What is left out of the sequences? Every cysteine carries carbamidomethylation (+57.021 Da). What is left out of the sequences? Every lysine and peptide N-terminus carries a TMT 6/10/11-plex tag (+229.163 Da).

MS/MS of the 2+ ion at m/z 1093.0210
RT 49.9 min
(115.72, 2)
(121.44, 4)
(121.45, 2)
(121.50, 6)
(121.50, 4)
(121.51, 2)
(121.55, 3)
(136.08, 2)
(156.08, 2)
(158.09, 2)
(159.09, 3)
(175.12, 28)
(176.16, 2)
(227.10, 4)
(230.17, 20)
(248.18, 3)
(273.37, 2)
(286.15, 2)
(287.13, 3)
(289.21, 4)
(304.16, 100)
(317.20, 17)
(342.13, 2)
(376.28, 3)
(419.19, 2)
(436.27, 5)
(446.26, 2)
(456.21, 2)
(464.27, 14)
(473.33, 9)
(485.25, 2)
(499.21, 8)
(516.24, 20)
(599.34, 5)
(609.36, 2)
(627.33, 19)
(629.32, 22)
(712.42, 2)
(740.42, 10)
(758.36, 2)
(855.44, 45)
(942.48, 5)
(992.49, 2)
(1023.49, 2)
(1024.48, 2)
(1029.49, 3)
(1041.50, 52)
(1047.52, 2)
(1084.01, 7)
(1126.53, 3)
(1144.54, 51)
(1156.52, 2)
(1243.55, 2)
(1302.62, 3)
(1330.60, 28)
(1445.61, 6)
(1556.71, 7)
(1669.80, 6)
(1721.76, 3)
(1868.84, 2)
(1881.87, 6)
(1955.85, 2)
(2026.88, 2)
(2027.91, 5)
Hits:
* SFYLDSSDWPELPDER, near certain
PTMs: only the fixed ones | Formula: C96[13C]4H142N21[15N]O33 | Explained intensity: 89% | Cleavages seen: 15 of 15 | Order taken from the database: none
Peak identities: 136.08 imm Y, 158.09 y1-17, 159.09 imm W, 175.12 y1, 227.10 int PE, 230.17 cleaved tag, 286.15 y2-18, 287.13 y2-17, 289.21 a1, 304.16 y2, 317.20 b1, 342.13 int PDE, 419.19 y3, 436.27 a2, 446.26 b2-18, 464.27 b2, 499.21 y4-17, 516.24 y4, 599.34 a3, 627.33 b3, 629.32 y5, 712.42 a4, 740.42 b4, 758.36 y6, 855.44 b5, 942.48 b6, 1023.49 y8-18, 1024.48 y8-17, 1041.50 y8, 1084.01 parent-18^2, 1126.53 b8-18, 1144.54 b8, 1156.52 y9, 1243.55 y10, 1302.62 a9, 1330.60 b9, 1445.61 y12, 1556.71 b11, 1669.80 b12, 1721.76 y14, 1868.84 y15, 1881.87 b14

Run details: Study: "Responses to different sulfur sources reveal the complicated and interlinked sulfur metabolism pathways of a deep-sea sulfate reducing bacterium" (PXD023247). organism=Oceanidesulfovibrio marinus. Sample conditions: run type: fraction series; strain: CS1; material: cells. Digestion of the proteins employed trypsin. Fragmentation: HCD; instrument: Q Exactive Plus.